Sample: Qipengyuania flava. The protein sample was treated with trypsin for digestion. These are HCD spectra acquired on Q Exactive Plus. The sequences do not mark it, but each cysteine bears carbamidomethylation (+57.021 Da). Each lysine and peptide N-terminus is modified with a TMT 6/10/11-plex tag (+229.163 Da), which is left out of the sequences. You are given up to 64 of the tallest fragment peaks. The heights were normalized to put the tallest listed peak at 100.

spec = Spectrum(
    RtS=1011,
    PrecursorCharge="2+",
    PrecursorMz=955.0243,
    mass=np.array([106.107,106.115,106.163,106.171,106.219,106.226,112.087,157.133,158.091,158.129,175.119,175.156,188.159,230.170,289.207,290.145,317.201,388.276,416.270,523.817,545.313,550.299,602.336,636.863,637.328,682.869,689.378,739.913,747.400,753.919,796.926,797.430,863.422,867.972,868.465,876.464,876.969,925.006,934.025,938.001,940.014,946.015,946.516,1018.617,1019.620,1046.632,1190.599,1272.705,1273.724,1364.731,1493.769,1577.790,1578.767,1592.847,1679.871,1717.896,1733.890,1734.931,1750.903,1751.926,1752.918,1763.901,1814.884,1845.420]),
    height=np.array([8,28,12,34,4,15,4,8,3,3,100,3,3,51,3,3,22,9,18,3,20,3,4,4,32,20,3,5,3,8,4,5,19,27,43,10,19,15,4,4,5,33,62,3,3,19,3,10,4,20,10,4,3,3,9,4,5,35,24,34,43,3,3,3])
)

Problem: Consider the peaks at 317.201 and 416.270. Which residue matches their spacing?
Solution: The residue mass of valine (V) is 99.068, which matches the gap of 99.069.

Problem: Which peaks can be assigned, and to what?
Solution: 175.119: y1 +R; 290.145: y2 +D; 550.299: y4 +FI; 637.328: y5 +S; 863.422: y7 +PE; 1364.731: y10 +GSK; 682.869: y10^2; 1493.769: y11 +E; 747.400: y11^2; 1592.847: y12 +V; 796.926: y12^2; 317.201: b1 +S; 416.270: b2 +V; 545.313: b3 +E; 602.336: b4 +G; 689.378: b5 +S; 1046.632: b6 +K; 523.817: b6^2; 1272.705: b8 +PE; 636.863: b8^2; 753.919: b10^2 +SF; 1734.931: b12 +ID; 867.972: b12^2; 158.091: y1-17; 1717.896: b12-17; 289.207: a1; 388.276: a2; 946.015: p-18^2; 946.516: p-17^2; 112.087: Imm-R-17; 230.170: tag ion; 797.430: y12^2+i

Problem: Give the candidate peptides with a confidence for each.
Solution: SVEGSKPESFIDR
Conf.: 0.99

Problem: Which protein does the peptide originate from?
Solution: Gamma-glutamyl phosphate reductase (proA, A0A5P6ND61), residues 62 to 74.

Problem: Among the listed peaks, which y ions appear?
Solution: y1, y2, y4, y5, y7, y10, y11 and y12.

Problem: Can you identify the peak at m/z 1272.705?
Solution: Ion: b8. m/z: 1272.705. Corresponds to the first 8 residues (SVEGSKPE), charge 1+.

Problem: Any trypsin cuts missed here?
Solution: Zero missed sites.